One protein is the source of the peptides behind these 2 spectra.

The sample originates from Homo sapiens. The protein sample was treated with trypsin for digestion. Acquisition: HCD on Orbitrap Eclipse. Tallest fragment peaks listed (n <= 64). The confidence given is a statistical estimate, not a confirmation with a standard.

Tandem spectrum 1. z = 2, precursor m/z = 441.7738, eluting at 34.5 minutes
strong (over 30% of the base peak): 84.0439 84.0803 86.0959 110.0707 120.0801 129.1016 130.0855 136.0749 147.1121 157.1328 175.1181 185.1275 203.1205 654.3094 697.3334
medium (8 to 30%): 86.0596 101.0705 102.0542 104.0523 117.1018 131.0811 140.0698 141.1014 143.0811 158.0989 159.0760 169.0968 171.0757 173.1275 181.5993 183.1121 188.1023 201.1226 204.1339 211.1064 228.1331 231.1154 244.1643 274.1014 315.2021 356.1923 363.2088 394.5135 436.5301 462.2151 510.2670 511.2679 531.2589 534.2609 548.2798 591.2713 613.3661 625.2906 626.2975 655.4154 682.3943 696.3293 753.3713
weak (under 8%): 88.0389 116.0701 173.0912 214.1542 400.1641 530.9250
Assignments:
84.0439,imm Q-NH3
84.0803,imm K-NH3
86.0959,imm L/I
101.0705,imm Q
129.1016,y1-H2O+
130.0855,y1-NH3+
147.1121,y1+
211.1064,b2-NH3+
228.1331,b2+
244.1643,y2+
315.2021,y3+
356.1923,b3+
655.4154,y6+
First choice: VQQIVAPK (confidence 95%)

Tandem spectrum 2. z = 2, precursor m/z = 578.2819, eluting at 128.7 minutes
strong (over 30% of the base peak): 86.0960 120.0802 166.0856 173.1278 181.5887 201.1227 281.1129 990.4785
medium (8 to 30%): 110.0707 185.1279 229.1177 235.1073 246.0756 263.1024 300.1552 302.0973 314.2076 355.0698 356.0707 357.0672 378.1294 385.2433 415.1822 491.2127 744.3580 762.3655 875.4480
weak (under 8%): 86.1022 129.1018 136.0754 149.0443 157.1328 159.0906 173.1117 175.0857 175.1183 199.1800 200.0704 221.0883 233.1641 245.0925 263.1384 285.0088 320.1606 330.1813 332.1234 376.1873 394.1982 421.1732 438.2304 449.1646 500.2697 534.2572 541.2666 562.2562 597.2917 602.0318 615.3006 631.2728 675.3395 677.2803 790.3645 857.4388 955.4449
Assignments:
86.0960,imm L/I
120.0802,imm F
157.1328,int(LA-CO)
166.0856,y1+
173.1278,a2+
185.1279,int(LA)
201.1227,b2+
229.1177,int(LD)
263.1024,y2-H2O+
281.1129,y2+
300.1552,int(LAD)
302.0973,int(ADD)
314.2076,b3+
376.1873,y3-H2O+
378.1294,int(DDF)
385.2433,b4+
394.1982,y3+
415.1822,int(LADD)
449.1646,int(ADDF)
491.2127,int(DDFL)
500.2697,b5+
541.2666,y4+
597.2917,b6-H2O+
615.3006,b6+
744.3580,b7-H2O+
762.3655,b7+
857.4388,b8-H2O+
875.4480,b8+
955.4449,y8+
990.4785,b9+
First choice: SILADDFLDF (confidence 99%)

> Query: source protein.
Aminopeptidase B (RNPEP, Q9H4A4).

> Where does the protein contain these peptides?
SILADDFLDF (449-458), VQQIVAPK (641-648).

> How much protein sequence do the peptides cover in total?
Residue count: 18 covered of 650 total (3%).